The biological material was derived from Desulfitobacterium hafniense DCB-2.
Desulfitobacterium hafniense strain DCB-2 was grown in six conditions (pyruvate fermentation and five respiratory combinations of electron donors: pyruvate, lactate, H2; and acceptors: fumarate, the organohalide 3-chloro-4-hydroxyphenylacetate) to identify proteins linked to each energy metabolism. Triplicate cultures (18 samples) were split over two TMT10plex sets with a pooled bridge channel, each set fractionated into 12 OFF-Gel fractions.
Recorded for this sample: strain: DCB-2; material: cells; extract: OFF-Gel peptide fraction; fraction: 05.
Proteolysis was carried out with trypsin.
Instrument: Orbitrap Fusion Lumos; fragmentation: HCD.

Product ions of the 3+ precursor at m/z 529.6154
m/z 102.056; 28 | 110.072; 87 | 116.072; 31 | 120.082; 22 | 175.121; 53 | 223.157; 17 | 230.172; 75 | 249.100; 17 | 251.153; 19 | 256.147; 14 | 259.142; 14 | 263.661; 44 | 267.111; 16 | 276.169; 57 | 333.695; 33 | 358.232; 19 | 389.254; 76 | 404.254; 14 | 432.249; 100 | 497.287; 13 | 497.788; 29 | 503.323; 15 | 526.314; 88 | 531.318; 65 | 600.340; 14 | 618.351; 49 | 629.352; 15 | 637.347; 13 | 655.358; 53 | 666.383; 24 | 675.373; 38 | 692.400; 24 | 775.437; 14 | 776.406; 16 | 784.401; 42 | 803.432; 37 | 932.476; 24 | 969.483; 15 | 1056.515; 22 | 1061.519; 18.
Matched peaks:
mz,ion
175.121,y(1)+
276.169,y(2)+
389.254,y(3)+
526.314,y(4)+
263.661,y(4)++
655.358,y(5)+
784.401,y(6)+
969.483,y(8)+
1056.515,y(9)+
432.249,b(1)+
531.318,b(2)+
618.351,b(3)+
675.373,b(4)+
803.432,b(5)+
932.476,b(6)+
1061.519,b(7)+
259.142,y(2)-NH3+
637.347,y(5)-H2O+
600.340,b(3)-H2O+
404.254,a(1)+
503.323,a(2)+
775.437,a(5)+
223.157,int HI-CO
249.100,int EH-H2O
251.153,int HI
267.111,int EH
102.056,E immonium
110.072,H immonium
230.172,whole tag
Assignment: (+229.16)-W(+15.99)VSGQEEHITR
Match confidence: 0.90
Runners-up: nothing close
Formula: C66[13C]4H108N19[15N]O22 | Theoretical neutral mass: 1585.8052 Da | Organism: Desulfitobacterium hafniense | Precursor neutral mass: 1585.824 Da